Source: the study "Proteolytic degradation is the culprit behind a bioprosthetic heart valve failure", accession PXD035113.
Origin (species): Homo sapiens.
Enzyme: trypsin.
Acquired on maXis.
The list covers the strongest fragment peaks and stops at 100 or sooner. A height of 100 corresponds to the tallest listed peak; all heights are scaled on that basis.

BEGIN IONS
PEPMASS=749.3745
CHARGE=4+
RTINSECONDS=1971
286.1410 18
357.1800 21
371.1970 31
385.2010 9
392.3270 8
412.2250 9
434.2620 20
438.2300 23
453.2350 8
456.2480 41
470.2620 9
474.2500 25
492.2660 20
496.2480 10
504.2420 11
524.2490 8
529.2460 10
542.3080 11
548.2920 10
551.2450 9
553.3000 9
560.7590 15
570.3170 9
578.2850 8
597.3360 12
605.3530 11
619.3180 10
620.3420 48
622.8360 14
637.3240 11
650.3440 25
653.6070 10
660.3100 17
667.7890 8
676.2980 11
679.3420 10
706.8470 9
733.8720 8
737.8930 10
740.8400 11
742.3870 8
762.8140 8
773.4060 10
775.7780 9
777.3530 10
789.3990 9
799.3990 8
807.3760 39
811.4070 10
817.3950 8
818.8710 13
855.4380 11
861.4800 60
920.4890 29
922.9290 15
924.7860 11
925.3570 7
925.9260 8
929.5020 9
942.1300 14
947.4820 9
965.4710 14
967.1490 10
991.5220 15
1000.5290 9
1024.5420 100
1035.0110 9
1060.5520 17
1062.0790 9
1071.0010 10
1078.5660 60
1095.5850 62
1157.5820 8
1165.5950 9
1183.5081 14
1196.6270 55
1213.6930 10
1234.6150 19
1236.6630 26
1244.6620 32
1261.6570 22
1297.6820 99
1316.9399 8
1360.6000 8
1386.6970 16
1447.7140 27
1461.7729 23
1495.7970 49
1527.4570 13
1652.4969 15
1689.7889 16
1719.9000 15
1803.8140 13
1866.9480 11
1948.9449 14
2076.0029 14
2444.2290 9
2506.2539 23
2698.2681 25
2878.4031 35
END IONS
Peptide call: VADALT[Dehydrated]NAVAHVDDM[Oxidation]PNALSALSDLHAHK
Assignment confidence: 10%
Alternatives: VADALTNAVAHVDDM[Oxidation]PNALS[Dehydrated]ALSDLHAHK (10%); VADALTNAVAHVD[Dehydrated]DM[Oxidation]PNALSALSDLHAHK (5%); VADALTNAVAHVDD[Dehydrated]M[Oxidation]PNALSALSDLHAHK (5%); none of these (70%)
Assigned peaks, taking the likeliest candidate:
492.2660,y(4)+
605.3530,y(5)+
920.4890,y(8)+
991.5220,y(9)+
1078.5660,y(10)+
925.9260,y(17)++
942.1300,y(27)+++
706.8470,y(27)++++
286.1410,b(3)+
357.1800,b(4)+
470.2620,b(5)+
553.3000,b(6)+
1803.8140,b(18)+
789.3990,y(7)-H2O+
1060.5520,y(10)-H2O+
1244.6620,y(12)-H2O+
622.8360,y(12)-H2O++
1035.0110,y(19)-H2O++
1071.0010,y(20)-NH3++
2878.4031,y(28)-NH3+